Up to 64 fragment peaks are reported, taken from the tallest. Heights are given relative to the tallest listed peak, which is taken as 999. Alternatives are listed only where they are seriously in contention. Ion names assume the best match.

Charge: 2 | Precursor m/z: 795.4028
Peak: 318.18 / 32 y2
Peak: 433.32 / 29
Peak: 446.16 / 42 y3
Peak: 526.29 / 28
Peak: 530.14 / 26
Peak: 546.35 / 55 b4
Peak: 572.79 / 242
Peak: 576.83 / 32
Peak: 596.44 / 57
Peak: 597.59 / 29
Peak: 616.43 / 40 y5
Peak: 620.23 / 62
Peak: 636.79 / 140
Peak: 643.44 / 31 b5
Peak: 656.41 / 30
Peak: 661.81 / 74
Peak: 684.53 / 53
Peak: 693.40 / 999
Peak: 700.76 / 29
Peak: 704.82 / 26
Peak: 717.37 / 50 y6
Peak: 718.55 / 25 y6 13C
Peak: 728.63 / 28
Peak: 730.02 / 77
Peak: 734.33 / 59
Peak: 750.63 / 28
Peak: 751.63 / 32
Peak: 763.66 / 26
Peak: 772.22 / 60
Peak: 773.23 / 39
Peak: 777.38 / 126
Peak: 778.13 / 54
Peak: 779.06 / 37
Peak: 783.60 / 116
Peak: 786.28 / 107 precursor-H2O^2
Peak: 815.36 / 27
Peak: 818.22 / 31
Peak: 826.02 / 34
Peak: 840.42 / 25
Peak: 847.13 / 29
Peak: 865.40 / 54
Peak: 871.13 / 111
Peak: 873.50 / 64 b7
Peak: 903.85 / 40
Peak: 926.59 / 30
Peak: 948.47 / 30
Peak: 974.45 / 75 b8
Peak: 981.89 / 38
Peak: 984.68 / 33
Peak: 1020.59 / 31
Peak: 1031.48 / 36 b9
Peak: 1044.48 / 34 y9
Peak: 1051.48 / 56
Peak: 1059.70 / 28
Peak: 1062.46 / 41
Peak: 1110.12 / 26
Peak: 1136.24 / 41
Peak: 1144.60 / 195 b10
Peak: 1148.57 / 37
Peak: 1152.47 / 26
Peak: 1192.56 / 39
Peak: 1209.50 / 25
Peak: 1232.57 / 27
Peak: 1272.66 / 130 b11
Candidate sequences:
- (tmt)-GGSDPETTGIQIW	0.99
Mods: a TMT 6/10/11-plex tag on the N-terminus | Chemical formula: C67[13C]4H109N16[15N]O24 | Theoretical neutral mass: 1588.7936 Da | Precursor mass error: -1.6 ppm | Intensity explained: 21% | Cleavages seen: 7 of 12 | Cleavage: one end was not made by the enzyme | Residues whose order the peaks leave open: G1-D4, E6-T7, I12-W13

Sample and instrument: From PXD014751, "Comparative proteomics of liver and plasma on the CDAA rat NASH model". Source species: Rattus norvegicus. Sample conditions: strain: Han Wistar (RjHan:WI); time: 12 weeks on diet; diet: CDAA and CSAA animals mixed in one TMT plex. Enzyme: trypsin. MS/MS on Orbitrap Fusion Lumos, fragmentation by CID. Low-resolution MS/MS; allow 0.5 m/z on fragment masses.